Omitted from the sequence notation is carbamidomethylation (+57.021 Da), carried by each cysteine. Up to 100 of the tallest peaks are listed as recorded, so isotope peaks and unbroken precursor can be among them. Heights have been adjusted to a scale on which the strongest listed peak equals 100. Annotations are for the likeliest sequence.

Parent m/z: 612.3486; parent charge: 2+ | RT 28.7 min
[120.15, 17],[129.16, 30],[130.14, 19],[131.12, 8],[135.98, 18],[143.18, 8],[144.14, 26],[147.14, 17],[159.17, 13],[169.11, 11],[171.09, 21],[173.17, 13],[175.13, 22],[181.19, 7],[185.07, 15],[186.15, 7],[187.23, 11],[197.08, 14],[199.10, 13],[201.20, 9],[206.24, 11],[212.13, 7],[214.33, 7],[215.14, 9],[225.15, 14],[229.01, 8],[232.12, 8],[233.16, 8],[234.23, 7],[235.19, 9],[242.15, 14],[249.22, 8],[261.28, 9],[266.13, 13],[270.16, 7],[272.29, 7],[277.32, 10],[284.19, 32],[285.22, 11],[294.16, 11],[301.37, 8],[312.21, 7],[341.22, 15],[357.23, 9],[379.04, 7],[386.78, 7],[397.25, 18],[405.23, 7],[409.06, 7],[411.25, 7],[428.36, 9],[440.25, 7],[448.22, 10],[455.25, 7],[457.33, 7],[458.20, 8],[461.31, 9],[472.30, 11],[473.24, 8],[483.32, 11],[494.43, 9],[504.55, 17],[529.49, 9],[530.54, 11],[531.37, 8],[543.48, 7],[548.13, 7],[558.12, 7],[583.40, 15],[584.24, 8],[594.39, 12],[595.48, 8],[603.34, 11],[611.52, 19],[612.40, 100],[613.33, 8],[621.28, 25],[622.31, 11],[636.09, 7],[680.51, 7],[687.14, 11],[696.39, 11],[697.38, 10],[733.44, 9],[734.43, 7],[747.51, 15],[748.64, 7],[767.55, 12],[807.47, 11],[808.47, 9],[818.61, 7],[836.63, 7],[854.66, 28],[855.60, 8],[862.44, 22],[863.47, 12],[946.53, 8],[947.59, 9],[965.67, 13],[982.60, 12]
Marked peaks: y1 +K (147.14), y2 +H (284.19), y3 +I (397.25), y4 +W (583.40), y5 +L (696.39), y6 +A (767.55), y7 +S (854.66), y8 +Q (982.60), b3 +GAI (242.15), b5 +QS (457.33), b5-17 (440.25), b2 or y1-18 (129.16), parent-18(2+) (603.34), imm W (159.17), y4 iso1 (584.24), y7 iso1 (855.60)
Sequences that fit:
* GAIQSALWIHK [0.99]
Modified residues: none | Elemental formula: C57H90N16O14 | Calculated mass: 1222.6822 Da | Precursor mass error: +0.3 ppm | Matched intensity: 20% | Cleavages seen: 8 of 10 | Neutral mass: 1222.683 Da | Residues whose order the peaks leave open: G1-I3

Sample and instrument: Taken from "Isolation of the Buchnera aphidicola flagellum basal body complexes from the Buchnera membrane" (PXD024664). Sampled organism(s): Buchnera aphidicola str. APS (Acyrthosiphon pisum). Conditions of this sample: strain: APS (symbiont of Acyrthosiphon pisum); material: Buchnera cells isolated from pea aphids; host: Acyrthosiphon pisum line LSR1, 4th instar. The proteins had been digested by trypsin. Spectrometer: Orbitrap Fusion. Fragments were measured at unit resolution, so match them within 0.5 m/z.